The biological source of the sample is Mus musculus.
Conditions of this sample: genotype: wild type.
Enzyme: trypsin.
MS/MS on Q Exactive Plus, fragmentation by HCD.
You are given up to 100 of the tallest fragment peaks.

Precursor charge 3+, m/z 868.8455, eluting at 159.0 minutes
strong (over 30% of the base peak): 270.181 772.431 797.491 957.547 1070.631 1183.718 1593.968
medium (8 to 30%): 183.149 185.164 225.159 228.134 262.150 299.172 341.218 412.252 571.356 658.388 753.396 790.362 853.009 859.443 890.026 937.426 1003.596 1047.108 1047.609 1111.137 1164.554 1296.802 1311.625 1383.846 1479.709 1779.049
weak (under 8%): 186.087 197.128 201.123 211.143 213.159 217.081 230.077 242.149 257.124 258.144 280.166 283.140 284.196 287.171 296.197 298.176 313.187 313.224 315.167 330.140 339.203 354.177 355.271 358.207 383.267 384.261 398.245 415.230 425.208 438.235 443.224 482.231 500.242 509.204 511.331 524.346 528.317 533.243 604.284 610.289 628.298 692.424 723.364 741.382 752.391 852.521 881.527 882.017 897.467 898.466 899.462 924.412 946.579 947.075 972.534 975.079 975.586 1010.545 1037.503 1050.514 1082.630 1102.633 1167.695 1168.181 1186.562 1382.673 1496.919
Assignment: VAVLGASGGIGQPLSLLLK[Carboxymethyl]NSPLVSR (speculative)
What each peak is: 262.150 y(2) | 571.356 y(5) | 658.388 y(6) | 772.431 y(7) | 947.075 y(17)^2 | 975.586 y(18)^2 | 1047.609 y(20)^2 | 1168.181 y(23)^2 | 270.181 b(3) | 383.267 b(4) | 511.331 b(6) | 1010.545 b(12) | 1167.695 y(10)-NH3 | 853.009 y(15)-H2O^2 | 881.527 y(16)-H2O^2 | 882.017 y(16)-NH3^2 | 1102.633 y(22)-H2O^2 | 355.271 a(4) | 228.134 internal GGI | 242.149 internal LGA | 280.166 internal PLS-H2O | 283.140 internal GQP | 284.196 internal AVL | 298.176 internal PLS | 299.172 internal IGQ | 315.167 internal SGGI | 339.203 internal QPL | 341.218 internal AVLG | 524.346 internal PLSLL